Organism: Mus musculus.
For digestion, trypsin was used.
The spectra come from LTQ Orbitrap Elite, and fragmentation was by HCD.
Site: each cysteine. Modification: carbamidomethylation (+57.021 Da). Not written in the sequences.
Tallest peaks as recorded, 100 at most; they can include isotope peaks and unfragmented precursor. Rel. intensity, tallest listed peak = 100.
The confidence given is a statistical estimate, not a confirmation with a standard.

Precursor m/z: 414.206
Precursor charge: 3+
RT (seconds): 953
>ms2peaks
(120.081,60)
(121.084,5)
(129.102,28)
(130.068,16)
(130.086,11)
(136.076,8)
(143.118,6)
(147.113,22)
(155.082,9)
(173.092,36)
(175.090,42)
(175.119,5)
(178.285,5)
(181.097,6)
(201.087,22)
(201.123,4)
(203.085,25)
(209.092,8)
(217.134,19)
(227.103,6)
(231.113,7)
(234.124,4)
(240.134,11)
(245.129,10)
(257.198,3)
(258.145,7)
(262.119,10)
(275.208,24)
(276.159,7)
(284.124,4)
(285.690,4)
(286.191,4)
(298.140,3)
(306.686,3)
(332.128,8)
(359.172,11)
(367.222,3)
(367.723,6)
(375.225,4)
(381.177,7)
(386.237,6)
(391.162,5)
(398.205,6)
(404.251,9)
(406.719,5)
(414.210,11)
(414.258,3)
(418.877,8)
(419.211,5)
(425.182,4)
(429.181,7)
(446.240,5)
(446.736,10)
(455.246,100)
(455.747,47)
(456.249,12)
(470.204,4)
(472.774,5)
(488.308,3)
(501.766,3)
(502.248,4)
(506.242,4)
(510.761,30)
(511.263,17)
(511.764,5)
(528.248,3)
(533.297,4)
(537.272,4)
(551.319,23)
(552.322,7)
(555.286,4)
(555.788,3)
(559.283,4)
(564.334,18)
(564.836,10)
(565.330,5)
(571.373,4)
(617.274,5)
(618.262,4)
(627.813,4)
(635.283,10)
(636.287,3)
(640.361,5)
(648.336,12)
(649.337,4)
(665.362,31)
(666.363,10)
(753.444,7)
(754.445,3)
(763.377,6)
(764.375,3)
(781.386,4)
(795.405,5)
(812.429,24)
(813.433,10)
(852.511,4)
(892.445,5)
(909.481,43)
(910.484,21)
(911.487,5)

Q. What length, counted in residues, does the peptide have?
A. Peptide length = 10 residues.

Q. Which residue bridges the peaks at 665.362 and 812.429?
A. Observed 147.067, residue mass 147.068, matched to phenylalanine (F).

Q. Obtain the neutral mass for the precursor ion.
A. The calculation (m/z − 1.00728) × 3 returns 1239.596 Da.

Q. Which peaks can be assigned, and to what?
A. 147.113 -> y1 | 275.208 -> y2 | 404.251 -> y3 | 551.319 -> y4 | 665.362 -> y5 | 812.429 -> y6 | 406.719 -> y6 2+ | 909.481 -> y7 | 455.246 -> y7 2+ | 555.286 -> y9 2+ | 203.085 -> b2 | 332.128 -> b3 | 429.181 -> b4 | 129.102 -> y1-H2O | 130.086 -> y1-NH3 | 257.198 -> y2-H2O | 386.237 -> y3-H2O | 648.336 -> y5-NH3 | 795.405 -> y6-NH3 | 398.205 -> y6-NH3 2+ | 446.240 -> y7-H2O 2+ | 446.736 -> y7-NH3 2+ | 510.761 -> y8-H2O 2+ | 175.090 -> a2 | 414.210 -> parent 3+ | 173.092 -> AE-CO internal | 201.087 -> AE internal | 209.092 -> EP-H2O internal | 217.134 -> PF-CO internal | 227.103 -> EP internal | 234.124 -> FN-CO internal | 240.134 -> EK-H2O internal | 245.129 -> PF internal | 258.145 -> EK internal | 262.119 -> FN internal | 298.140 -> AEP internal | 359.172 -> PFN internal | 391.162 -> NFE internal | 506.242 -> PFNF internal | 635.283 -> PFNFE internal | 763.377 -> PFNFEK internal | 120.081 -> immonium F | 121.084 -> immonium F iso1 | 455.747 -> y7 2+ iso1 | 456.249 -> y7 2+ iso2 | 511.263 -> y8-H2O 2+ iso1 | 511.764 -> y8-H2O 2+ iso2 | 552.322 -> y4 iso1 | 555.788 -> y9 2+ iso1 | 636.287 -> PFNFE internal iso1 | 649.337 -> y5-NH3 iso1 | 666.363 -> y5 iso1 | 764.375 -> PFNFEK internal iso1 | 813.433 -> y6 iso1 | 910.484 -> y7 iso1 | 911.487 -> y7 iso2

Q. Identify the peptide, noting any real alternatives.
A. {"MAEPFNFEKK": 0.99}

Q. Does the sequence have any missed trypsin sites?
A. 1, located after K9.

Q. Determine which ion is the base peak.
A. The ion observed at m/z 455.246 is y7 2+. It represents the last 7 residues (PFNFEKK), charge 2+.

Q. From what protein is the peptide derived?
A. Tudor domain-containing protein 1 (Tdrd1, Q99MV1), residues 14 to 23.